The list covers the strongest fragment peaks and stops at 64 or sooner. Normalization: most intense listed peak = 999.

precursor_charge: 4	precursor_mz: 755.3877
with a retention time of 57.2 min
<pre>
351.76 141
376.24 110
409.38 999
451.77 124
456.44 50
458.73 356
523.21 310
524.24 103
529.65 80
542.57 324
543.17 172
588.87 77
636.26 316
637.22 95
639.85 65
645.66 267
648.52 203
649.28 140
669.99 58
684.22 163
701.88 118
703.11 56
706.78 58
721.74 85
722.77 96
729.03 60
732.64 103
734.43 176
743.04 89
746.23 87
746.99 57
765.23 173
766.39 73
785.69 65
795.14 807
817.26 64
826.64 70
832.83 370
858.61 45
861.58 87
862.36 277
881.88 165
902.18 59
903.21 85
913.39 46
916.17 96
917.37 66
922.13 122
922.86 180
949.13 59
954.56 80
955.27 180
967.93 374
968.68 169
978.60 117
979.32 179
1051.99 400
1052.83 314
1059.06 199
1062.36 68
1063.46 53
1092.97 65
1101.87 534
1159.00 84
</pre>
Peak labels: 409.38 b3++ | 795.14 b17+++ | 1101.87 y17++ | 1051.99 y16++ | 967.93 y14++ | 832.83 b18+++ | 458.73 b4++ | 542.57 b6++ | 636.26 y3 | 523.21 y2 | 862.36 y12++ | 645.66 y14+++ | 1059.06 b15++ | 922.86 b13++ | 979.32 b14++ | 734.43 b10++ | 765.23 y4 | 881.88 b19+++ | 684.22 b2-H2O | 351.76 b2++ | 451.77 y5++ | 701.88 y16+++ | 376.24 y1 | 524.24 y2 M+1 | 637.22 y3 M+1 | 1159.00 y18++ | 766.39 y4 M+1 | 1062.36 y6 | 817.26 b3 | 1063.46 y6 M+1 | 913.39 b13-H2O++
Possible sequences: {"[TMT6plex]-K[TMT6plex]DDVPAPDGNSC[Carbamidomethyl]EIC[Carbamidomethyl]HEIFK[TMT6plex]": 0.99}
Formula: C122[13C]12H211N30[15N]3O41S2
Monoisotopic mass: 3017.5195 Da
Error: +0.7 ppm
Intensity explained: 70%
Bond coverage: 13 of 19
Protein: E3 ubiquitin-protein ligase TTC3 (Ttc3, O88196)
Protein positions: 1920-1939
Organism: Mus musculus
Order taken from the database: K1-D2, P5-A6, P7-D8, G9-N10, S11-E13

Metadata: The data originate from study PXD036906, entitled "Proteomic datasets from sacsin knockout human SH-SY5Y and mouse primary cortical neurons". Species sampled: Mus musculus. The study asks how loss of sacsin, the protein mutated in the inherited cerebellar ataxia ARSACS, causes cellular deficits. Sacsin knockout and wild type human SH-SY5Y cells and mouse primary cortical neurons were profiled by proteome, phosphoproteome, kinome and surfaceome analyses. The single run here is a TMT-multiplexed primary neuron proteome search result that combines both genotypes. Proteolytic enzyme: trypsin. Fragmented using CID. The fragment scans are low resolution (about ±0.5 m/z).